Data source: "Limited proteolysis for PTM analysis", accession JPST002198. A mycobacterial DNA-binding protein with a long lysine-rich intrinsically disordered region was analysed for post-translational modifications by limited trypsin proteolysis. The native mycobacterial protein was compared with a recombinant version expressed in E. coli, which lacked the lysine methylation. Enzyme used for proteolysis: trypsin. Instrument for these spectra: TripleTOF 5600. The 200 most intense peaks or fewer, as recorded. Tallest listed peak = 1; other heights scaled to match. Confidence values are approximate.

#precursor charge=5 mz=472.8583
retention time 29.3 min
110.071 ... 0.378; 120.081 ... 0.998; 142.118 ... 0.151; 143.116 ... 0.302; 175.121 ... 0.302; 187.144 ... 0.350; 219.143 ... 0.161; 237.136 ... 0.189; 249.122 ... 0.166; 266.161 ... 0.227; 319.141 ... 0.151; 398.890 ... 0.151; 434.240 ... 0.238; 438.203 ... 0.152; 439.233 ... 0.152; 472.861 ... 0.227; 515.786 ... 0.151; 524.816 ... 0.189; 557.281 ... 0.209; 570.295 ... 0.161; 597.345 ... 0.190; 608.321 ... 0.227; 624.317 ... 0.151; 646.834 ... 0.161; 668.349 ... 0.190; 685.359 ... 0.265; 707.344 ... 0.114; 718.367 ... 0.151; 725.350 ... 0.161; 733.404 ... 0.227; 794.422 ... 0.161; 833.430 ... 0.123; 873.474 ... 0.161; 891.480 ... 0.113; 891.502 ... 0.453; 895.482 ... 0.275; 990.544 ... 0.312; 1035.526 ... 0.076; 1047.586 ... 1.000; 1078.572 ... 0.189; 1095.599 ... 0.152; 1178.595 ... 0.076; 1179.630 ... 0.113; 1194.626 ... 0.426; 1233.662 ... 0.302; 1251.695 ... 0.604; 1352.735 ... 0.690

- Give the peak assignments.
  imm H (110.071), imm F (120.081), a2 (143.116), y1 (175.121), internal-VH (237.136), internal-HK (266.161), y9^3 (398.890), b9-18^2 (439.233), precursor^5 (472.861), y8-17^2 (515.786), b6 (608.321), y11-17^2 (668.349), y12^2 (733.404), b8 (794.422), y6-18 (873.474), y6 (891.480), b9 (895.482), y7 (990.544), y8 (1047.586), y19^2 (1095.599), y9 (1194.626), y10-18 (1233.662), y10 (1251.695), y11 (1352.735)

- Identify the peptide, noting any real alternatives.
  1. AVHKGDSVTITGFGVFEQRRR 0.99

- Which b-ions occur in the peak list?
  b6, b8 and b9.

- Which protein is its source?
  DNA-binding protein HupB (hup, Q9ZHC5, Mycolicibacterium smegmatis), residues 35 to 55 (not unique: other genes encoding it, 1).

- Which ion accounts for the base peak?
  Identity of m/z 1047.586: y8 - the last 8 residues (GVFEQRRR), charge 1+.